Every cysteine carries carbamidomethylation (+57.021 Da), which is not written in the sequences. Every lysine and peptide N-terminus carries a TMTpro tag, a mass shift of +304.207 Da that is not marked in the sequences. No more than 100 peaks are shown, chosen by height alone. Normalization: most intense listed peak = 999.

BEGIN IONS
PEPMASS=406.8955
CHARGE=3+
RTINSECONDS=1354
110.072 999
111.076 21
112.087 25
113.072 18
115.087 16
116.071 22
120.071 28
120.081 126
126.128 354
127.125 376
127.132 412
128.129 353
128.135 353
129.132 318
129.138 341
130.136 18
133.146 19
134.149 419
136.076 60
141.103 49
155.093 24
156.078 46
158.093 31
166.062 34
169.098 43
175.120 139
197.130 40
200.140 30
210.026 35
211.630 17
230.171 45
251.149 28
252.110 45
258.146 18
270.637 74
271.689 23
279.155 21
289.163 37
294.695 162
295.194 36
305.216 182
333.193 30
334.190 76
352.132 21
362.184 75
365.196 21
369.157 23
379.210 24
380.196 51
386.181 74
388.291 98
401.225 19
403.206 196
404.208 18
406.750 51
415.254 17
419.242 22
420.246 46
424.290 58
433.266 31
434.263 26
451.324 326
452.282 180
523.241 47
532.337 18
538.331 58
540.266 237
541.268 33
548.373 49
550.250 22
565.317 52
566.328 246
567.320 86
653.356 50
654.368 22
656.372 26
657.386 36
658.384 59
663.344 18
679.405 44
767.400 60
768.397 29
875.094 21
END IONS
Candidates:
- FNIHNNR | 0.99
Mods: only the fixed ones | Theoretical neutral mass: 1217.6590 Da | Mass error: +4.7 ppm | Intensity explained: 74% | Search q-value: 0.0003 | Source protein: Zinc finger RNA-binding protein (Zfr, O88532) | Protein positions: 1042-1048 | Protein's organism: Mus musculus | Neutral mass: 1217.665 Da | Stretches of unproven order: none
Peak labels: 110.07: imm(H); 111.08: imm(H)+i; 112.09: imm(R-NH3); 120.08: imm(F); 126.13: reporter ion; 127.13: reporter ion; 127.13: reporter ion; 128.13: reporter ion; 128.14: reporter ion; 129.13: reporter ion; 129.14: reporter ion; 130.14: reporter ion; 133.15: reporter ion; 134.15: reporter ion; 158.09: y1-NH3; 175.12: y1; 251.15: internal-IH; 252.11: internal-HN; 270.64: y4²⁺; 289.16: y2; 305.22: cleaved tag; 365.20: internal-NIH; 386.18: y3-NH3; 401.23: p-NH3³⁺; 403.21: y3; 404.21: y3+i; 424.29: a1; 452.28: b1; 523.24: y4-NH3; 538.33: a2; 540.27: y4; 541.27: y4+i; 566.33: b2; 653.36: y5; 679.41: b3; 767.40: y6; 768.40: y6+i

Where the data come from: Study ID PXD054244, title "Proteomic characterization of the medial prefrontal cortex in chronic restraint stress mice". Taxonomy: Mus musculus. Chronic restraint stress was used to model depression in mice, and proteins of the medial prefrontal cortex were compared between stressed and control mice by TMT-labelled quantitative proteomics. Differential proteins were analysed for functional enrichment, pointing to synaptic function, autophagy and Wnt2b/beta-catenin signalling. Digested with trypsin. Spectrometer: Orbitrap Fusion Lumos.